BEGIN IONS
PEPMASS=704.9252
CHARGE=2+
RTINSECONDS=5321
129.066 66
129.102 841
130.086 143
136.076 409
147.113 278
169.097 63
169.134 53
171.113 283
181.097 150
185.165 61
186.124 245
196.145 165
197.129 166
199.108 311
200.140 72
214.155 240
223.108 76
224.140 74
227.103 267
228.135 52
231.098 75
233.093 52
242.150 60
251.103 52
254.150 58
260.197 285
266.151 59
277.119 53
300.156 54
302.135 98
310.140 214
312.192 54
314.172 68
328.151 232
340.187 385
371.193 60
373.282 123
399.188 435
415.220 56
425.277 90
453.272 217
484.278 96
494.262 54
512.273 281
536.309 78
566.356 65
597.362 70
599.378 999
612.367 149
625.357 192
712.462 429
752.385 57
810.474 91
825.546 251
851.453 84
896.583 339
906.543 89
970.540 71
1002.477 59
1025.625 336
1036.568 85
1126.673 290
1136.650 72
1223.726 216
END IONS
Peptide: GKPTEAILPEILK
Match confidence: confident, 99%
Next best: none found
Modifications: none
Molecular formula: C65H113N15O19
Error: +1.5 ppm
Bond coverage: 10 of 12
Protein match: Glycine--tRNA ligase beta subunit (glyS, Q8RH44)
Organism: Fusobacterium nucleatum
Precursor neutral mass: 1407.836 Da
Fragment matches:
- 129.102: y1-H2O
- 130.086: y1-NH3
- 147.113: y1
- 169.097: b2-NH3
- 171.113: PT-CO internal
- 181.097: PT-H2O internal
- 186.124: b2
- 199.108: PT internal
- 227.103: PE internal
- 231.098: TE internal
- 260.197: y2
- 266.151: b3-NH3
- 302.135: TEA internal
- 310.140: PTE-H2O internal
- 314.172: EAI internal
- 328.151: PTE internal
- 340.187: LPE internal
- 373.282: y3
- 399.188: PTEA internal
- 415.220: TEAI internal
- 453.272: ILPE internal
- 512.273: PTEAI internal
- 599.378: y5
- 612.367: y11++
- 625.357: PTEAIL internal
- 712.462: y6
- 810.474: b8
- 825.546: y7
- 896.583: y8
- 1025.625: y9
- 1036.568: b10
- 1126.673: y10
- 1223.726: y11

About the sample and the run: The sample material stems from Fusobacterium nucleatum subsp. nucleatum ATCC 23726. Sample conditions: strain: ATCC 23726; material: cells; genome: NZ_CP028109.1. Protease for the digest: trypsin. Setup: Orbitrap Fusion, HCD.